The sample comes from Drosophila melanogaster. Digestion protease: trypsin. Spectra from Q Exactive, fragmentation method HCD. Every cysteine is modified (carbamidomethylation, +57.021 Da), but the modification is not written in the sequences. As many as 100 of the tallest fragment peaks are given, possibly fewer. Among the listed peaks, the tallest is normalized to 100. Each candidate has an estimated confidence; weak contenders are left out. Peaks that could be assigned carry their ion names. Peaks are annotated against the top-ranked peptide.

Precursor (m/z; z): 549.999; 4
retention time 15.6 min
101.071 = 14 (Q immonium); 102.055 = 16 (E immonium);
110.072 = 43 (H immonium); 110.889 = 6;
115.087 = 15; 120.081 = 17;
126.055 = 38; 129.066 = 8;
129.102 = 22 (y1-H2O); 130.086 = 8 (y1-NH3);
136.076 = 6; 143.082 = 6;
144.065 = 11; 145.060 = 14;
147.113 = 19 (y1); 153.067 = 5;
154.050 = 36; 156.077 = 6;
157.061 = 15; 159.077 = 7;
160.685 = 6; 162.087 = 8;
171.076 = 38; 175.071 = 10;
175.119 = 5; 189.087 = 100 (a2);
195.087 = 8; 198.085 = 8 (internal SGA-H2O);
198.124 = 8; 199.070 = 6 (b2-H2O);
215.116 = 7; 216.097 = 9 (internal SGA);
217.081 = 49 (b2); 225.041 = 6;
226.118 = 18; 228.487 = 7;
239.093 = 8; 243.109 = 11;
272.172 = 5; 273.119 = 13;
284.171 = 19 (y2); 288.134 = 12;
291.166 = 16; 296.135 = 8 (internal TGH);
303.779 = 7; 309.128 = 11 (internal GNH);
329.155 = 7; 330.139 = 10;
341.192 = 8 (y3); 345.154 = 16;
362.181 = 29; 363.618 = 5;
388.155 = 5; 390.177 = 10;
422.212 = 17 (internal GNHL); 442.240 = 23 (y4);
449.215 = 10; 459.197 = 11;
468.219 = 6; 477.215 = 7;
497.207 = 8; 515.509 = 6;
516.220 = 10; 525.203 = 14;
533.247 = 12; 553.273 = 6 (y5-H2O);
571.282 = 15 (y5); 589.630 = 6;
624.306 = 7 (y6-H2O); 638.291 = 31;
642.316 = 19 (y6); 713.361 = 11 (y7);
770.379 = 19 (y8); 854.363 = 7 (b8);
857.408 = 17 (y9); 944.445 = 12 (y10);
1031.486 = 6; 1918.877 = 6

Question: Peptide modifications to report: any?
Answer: No, none.

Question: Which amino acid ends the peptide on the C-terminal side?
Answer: The residue is lysine (K).

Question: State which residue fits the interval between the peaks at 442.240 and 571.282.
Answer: The two peaks differ by 129.042; this matches glutamate (E), residue mass 129.043.

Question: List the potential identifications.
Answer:
1. SESEGNHLPQSSSSGAAETGHK (secure, 99%)

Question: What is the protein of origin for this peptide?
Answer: Calcium-transporting ATPase (PMCA, Q59DP9), residues 323 to 344 (shared; other genes: 1).

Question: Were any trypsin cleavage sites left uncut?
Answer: None were missed.